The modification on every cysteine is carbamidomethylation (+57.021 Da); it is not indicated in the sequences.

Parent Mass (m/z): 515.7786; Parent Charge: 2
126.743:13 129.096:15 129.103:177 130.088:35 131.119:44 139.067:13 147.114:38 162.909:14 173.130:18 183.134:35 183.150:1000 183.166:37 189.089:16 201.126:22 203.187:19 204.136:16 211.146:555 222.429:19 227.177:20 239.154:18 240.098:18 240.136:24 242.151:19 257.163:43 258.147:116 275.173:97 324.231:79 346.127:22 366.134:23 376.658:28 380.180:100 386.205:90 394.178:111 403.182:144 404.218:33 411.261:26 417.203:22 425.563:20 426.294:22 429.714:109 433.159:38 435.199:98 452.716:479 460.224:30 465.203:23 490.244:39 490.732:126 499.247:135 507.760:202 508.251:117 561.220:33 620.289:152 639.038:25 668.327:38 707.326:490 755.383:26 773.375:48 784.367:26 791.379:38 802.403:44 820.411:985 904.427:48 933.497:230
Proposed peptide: PIISSEEQK
Reliability: 99%
Modified residues: none | Chemical formula: C44H75N11O17 | Monoisotopic mass: 1029.5342 Da | Precursor mass error: +8.1 ppm | Matched intensity: 64% | Bond coverage: 7 of 8 | Taxon: Homo sapiens | Residues whose order the peaks leave open: S5-E6
Marked peaks: 147.114 (y1); 275.173 (y2); 404.218 (y3); 620.289 (y5); 707.326 (y6); 820.411 (y7); 933.497 (y8); 211.146 (b2); 324.231 (b3); 411.261 (b4); 129.103 (y1-18); 130.088 (y1-17); 257.163 (y2-18); 258.147 (y2-17); 386.205 (y3-18); 802.403 (y7-18); 183.150 (a2); 173.130 (internal IS-28); 201.126 (internal IS); 227.177 (internal II); 346.127 (internal SEE); 417.203 (internal ISSE); 433.159 (internal SSEE)

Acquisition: The sample originates from Homo sapiens. The peptide ions were fragmented by HCD.